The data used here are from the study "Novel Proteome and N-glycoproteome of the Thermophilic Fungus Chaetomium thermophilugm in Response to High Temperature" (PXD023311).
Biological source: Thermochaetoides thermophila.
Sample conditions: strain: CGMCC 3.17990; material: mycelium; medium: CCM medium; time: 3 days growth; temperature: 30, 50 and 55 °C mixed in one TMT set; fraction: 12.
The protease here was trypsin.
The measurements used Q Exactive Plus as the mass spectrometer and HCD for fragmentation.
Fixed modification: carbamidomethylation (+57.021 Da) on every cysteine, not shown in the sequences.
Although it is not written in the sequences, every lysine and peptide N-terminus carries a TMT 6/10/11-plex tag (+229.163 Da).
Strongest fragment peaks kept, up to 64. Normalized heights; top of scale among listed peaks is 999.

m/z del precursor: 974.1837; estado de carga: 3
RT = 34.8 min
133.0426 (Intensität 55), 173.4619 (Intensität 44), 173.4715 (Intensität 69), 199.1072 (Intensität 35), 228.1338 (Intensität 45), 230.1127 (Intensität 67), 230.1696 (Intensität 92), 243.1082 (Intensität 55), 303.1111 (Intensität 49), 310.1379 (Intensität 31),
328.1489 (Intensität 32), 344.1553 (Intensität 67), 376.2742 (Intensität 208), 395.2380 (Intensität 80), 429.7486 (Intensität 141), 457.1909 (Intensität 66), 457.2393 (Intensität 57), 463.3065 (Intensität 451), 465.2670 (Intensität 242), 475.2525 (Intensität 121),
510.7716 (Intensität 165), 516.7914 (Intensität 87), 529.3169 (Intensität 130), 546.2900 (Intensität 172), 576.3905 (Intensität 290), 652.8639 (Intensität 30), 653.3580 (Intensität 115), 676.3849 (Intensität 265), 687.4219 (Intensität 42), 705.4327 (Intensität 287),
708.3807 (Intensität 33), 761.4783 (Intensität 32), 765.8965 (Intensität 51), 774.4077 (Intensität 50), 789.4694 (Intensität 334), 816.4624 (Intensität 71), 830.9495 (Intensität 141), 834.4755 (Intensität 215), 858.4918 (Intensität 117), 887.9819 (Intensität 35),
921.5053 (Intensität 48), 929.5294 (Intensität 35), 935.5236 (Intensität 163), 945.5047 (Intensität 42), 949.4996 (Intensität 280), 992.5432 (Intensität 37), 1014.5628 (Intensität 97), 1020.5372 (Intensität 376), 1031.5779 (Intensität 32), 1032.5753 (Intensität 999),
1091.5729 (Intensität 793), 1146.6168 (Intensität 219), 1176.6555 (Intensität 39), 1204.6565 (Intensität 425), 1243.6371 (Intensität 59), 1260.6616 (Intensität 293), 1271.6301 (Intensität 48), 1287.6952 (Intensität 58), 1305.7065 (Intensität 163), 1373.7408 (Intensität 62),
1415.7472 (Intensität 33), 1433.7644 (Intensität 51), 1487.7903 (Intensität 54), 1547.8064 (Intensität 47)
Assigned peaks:
376.2742: y1 +K
463.3065: y2 +S
576.3905: y3 +L
705.4327: y4 +E
834.4755: y5 +E
935.5236: y6 +T
1032.5753: y7 +P
516.7914: y7^2
1146.6168: y8 +N
1260.6616: y9 +N
1373.7408: y10 +L
1487.7903: y11 +N
529.3169: b3 +GLE
676.3849: b4 +F
789.4694: b5 +L
949.4996: b6 +C
1020.5372: b7 +A
1091.5729: b8 +A
1204.6565: b9 +L
1305.7065: b10 +T
1433.7644: b11 +Q
1547.8064: b12 +N
687.4219: y4-H2O
816.4624: y5-H2O
1014.5628: y7-H2O
1243.6371: y9-NH3
1287.6952: b10-H2O
1415.7472: b11-H2O
761.4783: a5
921.5053: a6
992.5432: a7
1176.6555: a9
199.1072: internal-PT
228.1338: internal-NL
230.1127: internal-TQ
243.1082: internal-QN
303.1111: internal-CAA
310.1379: internal-PTE-H2O
328.1489: internal-PTE
344.1553: internal-TQN
457.1909: internal-PTEE
457.2393: internal-LTQN
133.0426: imm. C(cam)
230.1696: whole tag
Putative peptide: GLEFLCAALTQNLNNPTEELSK
Chance of being right: 99%
Runners-up: none
Mods: only the fixed ones
Molecular formula: C122[13C]8H212N30[15N]2O41S
Mass error: -4.3 ppm
Observed mass: 2919.529 Da